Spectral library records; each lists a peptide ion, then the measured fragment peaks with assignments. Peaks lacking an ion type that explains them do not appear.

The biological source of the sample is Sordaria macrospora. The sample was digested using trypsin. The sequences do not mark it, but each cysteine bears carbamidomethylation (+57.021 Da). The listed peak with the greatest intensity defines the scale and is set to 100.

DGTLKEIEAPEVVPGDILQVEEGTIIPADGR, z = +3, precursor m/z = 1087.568
229.118:1 [int. EV],
232.140:23 [y2],
270.108:10 [int. PGD],
274.106:1 [b3],
326.170:9 [int. PEV],
347.165:2 [y3],
369.176:2 [b4-H2O],
383.190:10 [int. PGDI],
425.240:2 [int. PEVV],
496.278:8 [int. PGDIL],
498.224:1 [y5-NH3],
515.257:100 [y5],
592.295:3 [b11 2+],
624.330:16 [int. PGDILQ],
628.341:42 [y6],
644.321:2 [b6],
741.417:10 [y7],
757.406:8 [b7],
842.467:10 [y8],
886.442:10 [b8],
899.491:27 [y9],
939.467:3 [b9-H2O],
957.487:39 [b9],
1028.548:13 [y10],
1139.557:3 [y11-H2O],
1157.588:36 [y11],
1183.569:9 [b11],
1252.660:4 [y24 2+],
1256.637:21 [y12],
1282.650:12 [b12],
1364.726:2 [b26-H2O 2+],
1366.687:4 [y13-H2O],
1381.731:66 [b13],
1384.695:9 [y13],
1497.776:6 [y14],
1879.981:29 [y18]
Assignment confidence: 0.99

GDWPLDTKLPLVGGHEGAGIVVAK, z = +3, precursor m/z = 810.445
183.149:15 [int. PL-CO],
200.139:6 [y2-H2O],
211.144:13 [int. PL],
218.150:31 [y2],
230.150:6 [int. TK],
317.218:19 [y3],
326.171:27 [int. PLD],
341.124:11 [b3-H2O],
359.134:13 [b3],
416.287:9 [y4],
427.216:9 [int. PLDT],
456.189:14 [b4],
458.260:9 [int. LDTK],
555.313:18 [int. PLDTK],
586.393:3 [y6],
597.339:4 [y13 2+],
668.401:27 [int. PLDTKL],
714.450:30 [y8],
843.497:23 [y9],
873.511:6 [y18 2+],
931.032:4 [y19 2+],
963.535:6 [y10-NH3],
980.552:14 [y10],
1007.522:4 [b20 2+],
1008.509:6 [b9-H2O],
1026.518:8 [b9],
1036.090:8 [y21 2+],
1037.571:9 [y11],
1094.602:38 [y12],
1186.651:6 [y23 2+],
1193.652:5 [y13],
1403.796:91 [y15],
1516.866:27 [y16],
2071.191:100 [y21]
Assignment confidence: 0.99